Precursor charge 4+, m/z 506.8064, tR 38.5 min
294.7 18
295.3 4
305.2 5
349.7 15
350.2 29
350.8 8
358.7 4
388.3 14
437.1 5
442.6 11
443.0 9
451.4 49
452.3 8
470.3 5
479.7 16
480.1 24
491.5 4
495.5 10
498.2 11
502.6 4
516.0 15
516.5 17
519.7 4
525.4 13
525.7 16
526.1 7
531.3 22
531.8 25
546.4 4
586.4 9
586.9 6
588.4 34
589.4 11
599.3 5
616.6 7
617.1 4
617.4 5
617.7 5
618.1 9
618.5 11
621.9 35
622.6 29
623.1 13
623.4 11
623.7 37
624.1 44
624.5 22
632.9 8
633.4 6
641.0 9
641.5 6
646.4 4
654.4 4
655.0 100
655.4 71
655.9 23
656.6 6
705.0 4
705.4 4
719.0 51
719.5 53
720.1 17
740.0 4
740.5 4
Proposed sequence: (tmtpro)-LQTSLRPAHQHK(tmtpro) (95%)
Molecular formula: C77[13C]14H152N24[15N]4O23 | Calculated monoisotopic mass: 2023.1936 Da | Precursor error: +1.4 ppm | Intensity explained: 25% | Precursor neutral mass: 2023.196 Da | Residues the ladder does not order: L1-Q2, T3-A8
Peak annotations:
m/z 451.4: y1
m/z 452.3: y1 13C
m/z 546.4: b2
m/z 586.4: b8²⁺
m/z 588.4: y2
m/z 655.0: b9²⁺
m/z 719.0: b10²⁺
m/z 740.0: y10²⁺

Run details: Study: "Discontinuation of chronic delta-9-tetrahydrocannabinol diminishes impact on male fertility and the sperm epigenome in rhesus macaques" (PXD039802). Species of origin: Macaca mulatta. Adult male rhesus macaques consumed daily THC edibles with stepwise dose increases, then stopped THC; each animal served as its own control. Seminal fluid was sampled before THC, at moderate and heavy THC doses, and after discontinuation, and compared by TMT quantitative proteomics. The sample: run type: fraction series; material: seminal fluid; mixed conditions: pre-THC, moderate THC, heavy THC and post-discontinuation samples plus pooled reference. The protein sample was treated with trypsin for digestion. Mass spectrometer used: Orbitrap Fusion. Expect fragment mass errors of up to 0.5 m/z.